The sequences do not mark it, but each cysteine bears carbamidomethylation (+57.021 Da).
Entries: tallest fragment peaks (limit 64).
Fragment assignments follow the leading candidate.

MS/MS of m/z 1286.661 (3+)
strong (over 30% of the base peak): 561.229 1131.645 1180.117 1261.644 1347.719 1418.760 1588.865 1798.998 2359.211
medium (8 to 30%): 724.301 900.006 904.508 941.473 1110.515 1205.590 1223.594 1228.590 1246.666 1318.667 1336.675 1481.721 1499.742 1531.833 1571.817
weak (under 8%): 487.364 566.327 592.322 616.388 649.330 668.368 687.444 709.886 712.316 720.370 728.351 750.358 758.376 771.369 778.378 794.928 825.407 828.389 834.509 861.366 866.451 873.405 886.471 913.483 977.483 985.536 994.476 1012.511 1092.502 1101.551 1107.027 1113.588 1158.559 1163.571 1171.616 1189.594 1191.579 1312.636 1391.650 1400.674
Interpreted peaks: 487.364 [y4+], 687.444 [y6+], 834.509 [y7+], 1131.645 [y10+], 566.327 [y10++], 1246.666 [y11+], 1347.719 [y12+], 1418.760 [y13+], 709.886 [y13++], 1531.833 [y14+], 1588.865 [y15+], 794.928 [y15++], 1798.998 [y17+], 900.006 [y17++], 2359.211 [y23+], 1180.117 [y23++], 1261.644 [y24++], 866.451 [b10+], 1110.515 [b12+], 1223.594 [b13+], 1336.675 [b14+], 1499.742 [b15+], 1571.817 [y15-NH3+], 1171.616 [y23-NH3++], 649.330 [b8-NH3+], 778.378 [b9-NH3+], 977.483 [b11-H2O+], 1092.502 [b12-H2O+], 1205.590 [b13-H2O+], 1318.667 [b14-H2O+], 1481.721 [b15-H2O+], 561.229 [internal-PGGSFD]
Leading candidate: VAGNGPLGEAEDLLYPGGSFDPLGLATDPEAFAELKVK, 0.90
Formula: C175H269N41O57
Matched intensity: 83%
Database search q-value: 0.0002
Measured neutral mass: 3856.961 Da
Residues the ladder does not order: V1-A10, E11-D12, P16-D21, P22-L23, P29-A31, A33-E34, L35-K38

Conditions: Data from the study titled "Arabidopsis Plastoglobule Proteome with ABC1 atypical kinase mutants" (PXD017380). The sample comes from Arabidopsis thaliana. Experimental condition: strain: Col-0; time: 2.5 weeks growth; medium: soil, 16 hour photoperiod. The proteins had been digested by trypsin. Recorded on Q Exactive.